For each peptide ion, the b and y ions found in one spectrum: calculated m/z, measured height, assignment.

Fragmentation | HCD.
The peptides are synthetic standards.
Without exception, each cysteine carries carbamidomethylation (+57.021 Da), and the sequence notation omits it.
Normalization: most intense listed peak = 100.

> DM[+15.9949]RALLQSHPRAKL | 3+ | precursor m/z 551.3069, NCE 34
132.102	21	y(1)
245.608	1	b(4)^2
260.197	3	y(2)
292.698	3	y(5)^2
302.150	1	b(5)^2
358.692	4	b(6)^2
361.227	9	y(6)^2
404.743	4	y(7)^2
419.171	1	b(3)
422.721	3	b(7)^2
466.237	3	b(8)^2
468.772	3	y(8)^2
487.335	3	y(4)
490.208	3	b(4)
525.314	3	y(9)^2
534.766	4	b(9)^2
584.388	100	y(5)
603.292	18	b(5)
617.375	3	y(11)^2
716.376	16	b(6)
721.447	12	y(6)
760.909	6	b(13)^2
808.479	21	y(7)
844.435	6	b(7)
931.467	12	b(8)
936.537	6	y(8)

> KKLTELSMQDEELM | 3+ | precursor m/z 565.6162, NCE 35
129.102	21	b(2)^2
150.058	100	y(1)
257.197	3	b(2)
263.142	18	y(2)
370.281	3	b(3)
400.747	1	b(7)^2
466.268	2	b(8)^2
471.329	2	b(4)
530.297	3	b(9)^2
587.810	18	b(10)^2
600.372	5	b(5)
652.332	12	b(11)^2
713.456	7	b(6)
716.853	11	b(12)^2
773.395	2	b(13)^2
800.488	4	b(7)
931.528	3	b(8)
1059.587	3	b(9)
1174.614	2	b(10)

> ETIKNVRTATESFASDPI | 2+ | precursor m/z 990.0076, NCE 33
229.155	100	y(2)
231.098	8	b(2)
344.182	11	y(3)
622.336	3	b(11)^2
665.852	6	b(12)^2
774.904	6	b(14)^2
875.934	15	b(16)^2
925.486	10	y(17)^2
1243.664	6	b(11)
1330.696	5	b(12)
1548.802	4	b(14)
1750.861	17	b(16)

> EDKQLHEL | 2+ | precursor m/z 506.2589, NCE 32
132.102	29	y(1)
261.145	14	y(2)
376.190	46	b(6)^2
384.224	42	y(6)^2
398.203	100	y(3)
440.712	71	b(7)^2
441.738	41	y(7)^2
511.287	46	y(4)
614.314	12	b(5)
639.346	34	y(5)
751.373	37	b(6)
767.441	24	y(6)

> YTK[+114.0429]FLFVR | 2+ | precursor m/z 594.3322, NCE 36
175.119	23	y(1)
265.118	4	b(2)
274.187	9	y(2)
421.256	26	y(3)
462.277	5	y(6)^2
507.256	4	b(3)
512.801	5	y(7)^2
534.340	43	y(4)
681.408	100	y(5)
923.546	55	y(6)
1024.594	27	y(7)

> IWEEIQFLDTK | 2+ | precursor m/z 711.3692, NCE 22
147.113	2	y(1)
248.160	10	y(2)
300.171	64	b(2)
363.187	16	y(3)
429.213	13	b(3)
476.271	6	y(4)
558.256	15	b(4)
561.787	1	y(9)^2
623.340	16	y(5)
654.827	31	y(10)^2
671.340	8	b(5)
751.398	22	y(6)
799.398	6	b(6)
864.483	17	y(7)
946.467	5	b(7)
993.525	28	y(8)
1059.551	8	b(8)
1122.568	100	y(9)
1174.578	5	b(9)
1275.626	1	b(10)
1308.647	9	y(10)

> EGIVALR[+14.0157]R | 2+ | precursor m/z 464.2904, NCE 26
175.119	43	y(1)
187.071	13	b(2)
265.182	2	y(4)^2
300.155	22	b(3)
314.716	12	y(5)^2
345.236	4	y(2)
371.258	6	y(6)^2
399.224	2	b(4)
399.769	100	y(7)^2
458.320	6	y(3)
470.261	4	b(5)
529.357	13	y(4)
583.345	1	b(6)
628.425	16	y(5)
753.462	26	b(7)